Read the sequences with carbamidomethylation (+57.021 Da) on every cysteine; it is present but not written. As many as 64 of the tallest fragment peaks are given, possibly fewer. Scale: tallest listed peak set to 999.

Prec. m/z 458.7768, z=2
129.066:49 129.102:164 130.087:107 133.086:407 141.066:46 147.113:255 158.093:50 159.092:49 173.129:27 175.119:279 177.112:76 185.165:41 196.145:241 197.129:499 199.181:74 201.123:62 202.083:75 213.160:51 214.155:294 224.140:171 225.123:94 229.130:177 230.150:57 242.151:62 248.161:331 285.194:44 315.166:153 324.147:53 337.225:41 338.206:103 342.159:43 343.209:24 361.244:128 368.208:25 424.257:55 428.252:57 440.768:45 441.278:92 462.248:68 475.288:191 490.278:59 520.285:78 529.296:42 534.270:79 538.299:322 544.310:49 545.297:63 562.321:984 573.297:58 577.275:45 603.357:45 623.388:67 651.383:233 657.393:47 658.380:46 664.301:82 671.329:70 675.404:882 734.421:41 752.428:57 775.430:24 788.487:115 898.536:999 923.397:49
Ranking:
  QLLSNLTK - firm, 99%
Modifications: none | Formula: C40H73N11O13 | Monoisotopic mass: 915.5389 Da | Error: +0.1 ppm | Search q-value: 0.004 | Source protein: MKI67 FHA domain-interacting nucleolar phosphoprotein (LOC113500530, A0A7E5WAD3) | Protein's organism: Trichoplusia ni | Neutral mass: 915.539 Da
Assigned peaks: 129.102 [y_1-H2O] | 130.087 [y_1-NH3] | 147.113 [y_1] | 173.129 [internal-LS-CO] | 201.123 [internal-LS] | 202.083 [internal-SN] | 214.155 [a_2] | 224.140 [b_2-H2O] | 225.123 [b_2-NH3] | 230.150 [y_2-H2O] | 242.151 [b_2] | 248.161 [y_2] | 315.166 [internal-LSN] | 337.225 [b_3-H2O] | 338.206 [y_6^2] | 361.244 [y_3] | 424.257 [b_4-H2O] | 428.252 [internal-LLSN] | 475.288 [y_4] | 538.299 [b_5-H2O] | 544.310 [y_5-H2O] | 545.297 [y_5-NH3] | 562.321 [y_5] | 651.383 [b_6-H2O] | 657.393 [y_6-H2O] | 658.380 [y_6-NH3] | 675.404 [y_6] | 752.428 [b_7-H2O] | 788.487 [y_7]

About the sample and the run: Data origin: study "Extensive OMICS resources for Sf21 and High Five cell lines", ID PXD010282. Species listed for the study: Spodoptera frugiperda and Trichoplusia ni. enzyme=trypsin. Where isotope peaks gave a fragment's charge, it was converted to its singly charged m/z.